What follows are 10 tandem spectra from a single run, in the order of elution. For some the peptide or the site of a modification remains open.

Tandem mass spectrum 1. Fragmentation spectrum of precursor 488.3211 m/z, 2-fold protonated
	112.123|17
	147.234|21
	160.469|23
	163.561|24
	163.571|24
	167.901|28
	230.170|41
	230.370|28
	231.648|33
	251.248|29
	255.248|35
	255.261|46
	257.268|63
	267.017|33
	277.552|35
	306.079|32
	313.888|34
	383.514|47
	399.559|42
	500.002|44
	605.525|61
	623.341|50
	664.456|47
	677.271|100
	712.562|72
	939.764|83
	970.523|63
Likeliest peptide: not identified

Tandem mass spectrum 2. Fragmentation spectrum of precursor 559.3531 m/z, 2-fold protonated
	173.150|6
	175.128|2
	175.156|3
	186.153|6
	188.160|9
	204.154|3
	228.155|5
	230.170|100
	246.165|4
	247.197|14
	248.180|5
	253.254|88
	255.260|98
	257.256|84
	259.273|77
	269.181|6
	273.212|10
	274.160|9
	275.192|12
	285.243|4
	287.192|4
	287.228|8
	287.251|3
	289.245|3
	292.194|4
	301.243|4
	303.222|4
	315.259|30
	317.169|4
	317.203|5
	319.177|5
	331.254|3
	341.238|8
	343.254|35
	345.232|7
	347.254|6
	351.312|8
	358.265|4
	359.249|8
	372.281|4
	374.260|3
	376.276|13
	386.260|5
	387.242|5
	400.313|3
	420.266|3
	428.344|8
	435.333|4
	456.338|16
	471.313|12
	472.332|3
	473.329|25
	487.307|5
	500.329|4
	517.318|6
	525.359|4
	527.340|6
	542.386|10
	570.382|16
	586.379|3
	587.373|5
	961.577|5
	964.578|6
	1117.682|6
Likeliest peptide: no confident match

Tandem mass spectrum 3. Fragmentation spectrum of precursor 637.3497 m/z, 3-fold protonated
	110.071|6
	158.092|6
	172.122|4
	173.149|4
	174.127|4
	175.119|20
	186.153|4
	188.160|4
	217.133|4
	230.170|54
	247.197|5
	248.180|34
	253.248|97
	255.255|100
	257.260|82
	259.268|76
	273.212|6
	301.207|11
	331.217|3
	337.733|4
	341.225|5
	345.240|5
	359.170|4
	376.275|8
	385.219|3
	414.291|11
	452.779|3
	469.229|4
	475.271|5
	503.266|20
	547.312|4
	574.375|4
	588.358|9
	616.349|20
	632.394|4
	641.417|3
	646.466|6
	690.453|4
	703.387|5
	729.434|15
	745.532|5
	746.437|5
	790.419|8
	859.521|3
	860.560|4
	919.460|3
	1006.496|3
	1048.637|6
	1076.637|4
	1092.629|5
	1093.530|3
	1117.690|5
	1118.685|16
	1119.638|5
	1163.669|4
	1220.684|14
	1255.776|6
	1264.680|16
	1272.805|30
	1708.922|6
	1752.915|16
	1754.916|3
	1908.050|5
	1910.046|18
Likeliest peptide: none found

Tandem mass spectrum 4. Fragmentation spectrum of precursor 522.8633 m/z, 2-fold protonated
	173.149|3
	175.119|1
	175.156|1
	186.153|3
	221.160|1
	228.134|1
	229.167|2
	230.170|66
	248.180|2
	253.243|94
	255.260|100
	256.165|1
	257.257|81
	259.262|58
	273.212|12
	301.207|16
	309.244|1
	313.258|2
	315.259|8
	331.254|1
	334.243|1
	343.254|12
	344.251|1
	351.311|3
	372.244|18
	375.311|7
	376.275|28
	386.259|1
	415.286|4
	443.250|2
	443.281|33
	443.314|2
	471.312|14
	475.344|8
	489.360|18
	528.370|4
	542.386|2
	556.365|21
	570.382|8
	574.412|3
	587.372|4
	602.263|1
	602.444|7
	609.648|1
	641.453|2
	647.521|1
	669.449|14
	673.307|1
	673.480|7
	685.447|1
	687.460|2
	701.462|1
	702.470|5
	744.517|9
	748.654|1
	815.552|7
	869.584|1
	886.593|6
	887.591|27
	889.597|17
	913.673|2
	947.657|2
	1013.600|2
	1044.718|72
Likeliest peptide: none found

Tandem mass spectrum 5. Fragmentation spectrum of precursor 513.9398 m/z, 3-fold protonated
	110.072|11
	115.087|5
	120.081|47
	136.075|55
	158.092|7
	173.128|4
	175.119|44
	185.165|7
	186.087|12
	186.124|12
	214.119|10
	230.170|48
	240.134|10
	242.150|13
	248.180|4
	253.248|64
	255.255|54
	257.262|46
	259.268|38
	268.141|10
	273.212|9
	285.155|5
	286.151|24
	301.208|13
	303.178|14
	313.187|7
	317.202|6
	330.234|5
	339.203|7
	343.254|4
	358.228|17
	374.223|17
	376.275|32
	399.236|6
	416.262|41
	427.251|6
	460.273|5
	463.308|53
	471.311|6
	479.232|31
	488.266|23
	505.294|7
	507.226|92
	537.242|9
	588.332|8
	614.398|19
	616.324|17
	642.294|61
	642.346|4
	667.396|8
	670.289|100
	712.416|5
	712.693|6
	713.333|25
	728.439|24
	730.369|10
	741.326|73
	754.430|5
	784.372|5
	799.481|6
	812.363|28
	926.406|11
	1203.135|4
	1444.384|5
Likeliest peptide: [+229.1629]-AGC[+45.9877]YAANVVIQR
Probability: 90%
From protein: Adenosine kinase (KIW84_061963, A0A9D5A7P3) | Residues: 318-329
Interpreted peaks: immonium Y (136.075), y1-NH3 (158.092), y1 (175.119), int AN (186.087), int NV-CO (186.124), int NV (214.119), cleaved tag (230.170), int IQ (242.150), a1 (273.212), int ANV (285.155), y2-NH3 (286.151), b1 (301.208), y2 (303.178), int NVV (313.187), a2 (330.234), b2 (358.228), y3-NH3 (399.236), y3 (416.262), y8-NH3++ (427.251), a3 (479.232), b3 (507.226), y5 (614.398), a4 (642.294), b4 (670.289), a5 (713.333), y6 (728.439), b5 (741.326), a6 (784.372), y7 (799.481), b6 (812.363), b7 (926.406)

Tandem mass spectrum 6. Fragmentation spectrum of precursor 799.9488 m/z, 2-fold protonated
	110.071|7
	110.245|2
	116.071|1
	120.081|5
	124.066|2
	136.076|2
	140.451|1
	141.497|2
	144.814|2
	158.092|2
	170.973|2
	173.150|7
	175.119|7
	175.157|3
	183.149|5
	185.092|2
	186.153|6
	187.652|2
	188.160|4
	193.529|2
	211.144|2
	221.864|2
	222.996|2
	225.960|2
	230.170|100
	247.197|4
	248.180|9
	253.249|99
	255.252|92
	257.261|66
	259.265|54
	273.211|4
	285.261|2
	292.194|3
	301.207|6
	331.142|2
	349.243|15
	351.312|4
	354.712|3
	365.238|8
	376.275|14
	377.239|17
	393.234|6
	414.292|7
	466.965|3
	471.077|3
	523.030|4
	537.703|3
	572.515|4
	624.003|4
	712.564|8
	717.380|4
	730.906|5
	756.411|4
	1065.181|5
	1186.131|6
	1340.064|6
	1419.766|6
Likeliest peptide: unassigned

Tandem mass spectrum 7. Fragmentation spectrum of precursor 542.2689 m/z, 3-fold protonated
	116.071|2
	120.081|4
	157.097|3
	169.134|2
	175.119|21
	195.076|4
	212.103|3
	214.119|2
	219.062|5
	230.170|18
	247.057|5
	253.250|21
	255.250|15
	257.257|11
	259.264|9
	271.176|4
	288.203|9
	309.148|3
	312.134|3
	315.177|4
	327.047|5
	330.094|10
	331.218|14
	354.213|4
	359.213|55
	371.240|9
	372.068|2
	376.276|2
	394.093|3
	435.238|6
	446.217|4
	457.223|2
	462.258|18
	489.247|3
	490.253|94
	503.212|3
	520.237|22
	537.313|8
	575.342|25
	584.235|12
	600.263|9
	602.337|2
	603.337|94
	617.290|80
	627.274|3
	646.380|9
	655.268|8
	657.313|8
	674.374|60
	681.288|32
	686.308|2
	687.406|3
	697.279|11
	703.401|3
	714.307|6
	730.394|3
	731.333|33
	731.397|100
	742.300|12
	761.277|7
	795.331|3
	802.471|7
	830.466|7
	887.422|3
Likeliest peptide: [+229.1629]-EMLAGVNPC[+45.9877]M[+15.9949]IR
Probability: 90%
Interpreted peaks: int GV (157.097), y1 (175.119), int NP (212.103), int VN (214.119), int PC[+45.9877]-CO (219.062), cleaved tag (230.170), int PC[+45.9877] (247.057), y2-NH3 (271.176), y2 (288.203), a1 (331.218), b1 (359.213), y3-CH4SO (371.240), int PC[+45.9877]M[+15.9949] (394.093), y3 (435.238), a2 (462.258), b2 (490.253), y4-CH4SO (520.237), a3 (575.342), y4 (584.235), b3 (603.337), y5-CH4SO (617.290), a4 (646.380), b4 (674.374), y5 (681.288), a5 (703.401), y6-CH4SO (731.333), b5 (731.397), y6 (795.331), a6 (802.471), b6 (830.466), y8-CH4SO (887.422)

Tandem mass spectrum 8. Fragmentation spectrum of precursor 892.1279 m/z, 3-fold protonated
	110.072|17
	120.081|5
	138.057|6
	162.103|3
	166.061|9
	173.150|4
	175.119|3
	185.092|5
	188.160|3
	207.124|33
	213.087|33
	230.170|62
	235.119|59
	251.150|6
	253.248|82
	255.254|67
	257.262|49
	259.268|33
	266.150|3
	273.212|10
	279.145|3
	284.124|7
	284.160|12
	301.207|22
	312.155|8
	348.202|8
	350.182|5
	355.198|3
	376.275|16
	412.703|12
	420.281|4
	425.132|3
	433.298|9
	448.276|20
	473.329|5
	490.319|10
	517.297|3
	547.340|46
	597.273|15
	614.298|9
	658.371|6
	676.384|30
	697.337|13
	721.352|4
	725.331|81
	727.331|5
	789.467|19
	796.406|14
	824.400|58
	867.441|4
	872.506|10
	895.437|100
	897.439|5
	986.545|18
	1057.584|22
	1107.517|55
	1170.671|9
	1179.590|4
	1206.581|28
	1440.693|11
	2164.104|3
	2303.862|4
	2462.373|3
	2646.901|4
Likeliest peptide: [+229.1629]-AFC[+45.9877]QVAPDVPHLANM[+15.9949]LEGGGK[+229.1629]
Probability: 90%
From protein: Isocitrate lyase (KIW84_036285, A0A9D4Y472) | Residues: 206-226
Interpreted peaks: immonium H (110.072), immonium F (120.081), int PD-CO (185.092), int PH-CO (207.124), int PD (213.087), cleaved tag (230.170), int PH (235.119), int HL (251.150), a1 (273.212), int APD (284.124), b1 (301.207), int PDV (312.155), int PHL (348.202), y1 (376.275), a2 (420.281), int FC[+45.9877]Q (425.132), y2 (433.298), b2 (448.276), y3 (490.319), y4 (547.340), b3 (597.273), y5-H2O (658.371), y5 (676.384), a4 (697.337), b4 (725.331), y6 (789.467), a5 (796.406), b5 (824.400), a6 (867.441), y7-CH4SO (872.506), b6 (895.437), y8-CH4SO (986.545), y9-CH4SO (1057.584), b8 (1107.517), y10-CH4SO (1170.671), b9 (1206.581), b11 (1440.693)

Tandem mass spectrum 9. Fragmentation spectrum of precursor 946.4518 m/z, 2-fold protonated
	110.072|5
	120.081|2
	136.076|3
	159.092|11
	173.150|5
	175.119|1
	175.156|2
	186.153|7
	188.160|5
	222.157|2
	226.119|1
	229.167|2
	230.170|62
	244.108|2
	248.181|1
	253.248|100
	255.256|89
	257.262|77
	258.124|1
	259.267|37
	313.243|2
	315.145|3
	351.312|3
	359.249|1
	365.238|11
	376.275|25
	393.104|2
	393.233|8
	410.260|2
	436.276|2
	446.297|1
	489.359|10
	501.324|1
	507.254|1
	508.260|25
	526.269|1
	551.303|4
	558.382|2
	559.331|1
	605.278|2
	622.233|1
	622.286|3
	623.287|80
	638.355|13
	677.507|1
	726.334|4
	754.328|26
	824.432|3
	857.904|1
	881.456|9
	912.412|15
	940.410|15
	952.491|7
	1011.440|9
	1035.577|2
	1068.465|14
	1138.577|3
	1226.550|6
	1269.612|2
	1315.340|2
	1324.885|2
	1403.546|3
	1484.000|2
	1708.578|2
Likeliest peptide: [+229.1629]-YDDMWAGWC[+45.9877]IK[+229.1629]
Probability: 90%
Interpreted peaks: immonium Y (136.076), immonium W (159.092), cleaved tag (230.170), int WAG (315.145), y1-NH3 (359.249), a1 (365.238), y1 (376.275), int GWC[+45.9877] (393.104), b1 (393.233), y2 (489.359), b2 (508.260), b3-H2O (605.278), b3 (623.287), y3 (638.355), a4 (726.334), b4 (754.328), y4 (824.432), y5 (881.456), a5 (912.412), b5 (940.410), y6 (952.491), b6 (1011.440), b7 (1068.465), y7 (1138.577), y8 (1269.612), b9 (1403.546)

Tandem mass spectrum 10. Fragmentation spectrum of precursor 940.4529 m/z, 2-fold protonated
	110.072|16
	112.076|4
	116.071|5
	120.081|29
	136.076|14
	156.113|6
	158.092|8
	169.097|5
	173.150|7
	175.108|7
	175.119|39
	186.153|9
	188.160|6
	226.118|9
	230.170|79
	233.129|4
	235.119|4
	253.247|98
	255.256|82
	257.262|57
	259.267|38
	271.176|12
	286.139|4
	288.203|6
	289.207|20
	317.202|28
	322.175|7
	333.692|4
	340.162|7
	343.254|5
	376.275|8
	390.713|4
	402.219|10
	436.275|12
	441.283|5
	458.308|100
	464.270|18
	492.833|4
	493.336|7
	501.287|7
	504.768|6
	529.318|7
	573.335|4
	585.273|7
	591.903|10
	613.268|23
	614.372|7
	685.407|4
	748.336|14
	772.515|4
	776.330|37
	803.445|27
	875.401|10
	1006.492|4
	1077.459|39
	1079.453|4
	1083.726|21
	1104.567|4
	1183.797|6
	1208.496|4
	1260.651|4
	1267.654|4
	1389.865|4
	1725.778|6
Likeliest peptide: [+229.1629]-SFC[+45.9877]YVSDMVDGLIR
Probability: 90%
From protein: UDP-glucuronate decarboxylase (KIW84_057832, A0A9D4X711) | Residues: 243-256
Interpreted peaks: immonium F (120.081), immonium Y (136.076), y1-NH3 (158.092), y1 (175.119), cleaved tag (230.170), y2-NH3 (271.176), int DGL (286.139), y2 (288.203), a1 (289.207), b1 (317.202), a2 (436.275), y4-NH3 (441.283), y4 (458.308), b2 (464.270), y5 (573.335), a3 (585.273), b3 (613.268), a4 (748.336), b4 (776.330), y7 (803.445), b5 (875.401), b7 (1077.459), y10 (1104.567), b8 (1208.496)

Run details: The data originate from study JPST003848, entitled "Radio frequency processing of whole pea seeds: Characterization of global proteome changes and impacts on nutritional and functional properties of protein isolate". Sample: Lathyrus oleraceus subsp. oleraceus. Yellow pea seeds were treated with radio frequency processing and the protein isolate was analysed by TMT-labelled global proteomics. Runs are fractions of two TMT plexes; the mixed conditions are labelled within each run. Protein isolate from pea seeds, TMT labelling, fractionation into 8 fractions per plex, LC-MS/MS on Q Exactive. Experimental condition: material: seed protein isolate. Digestion of the proteins employed trypsin. Recorded on Q Exactive.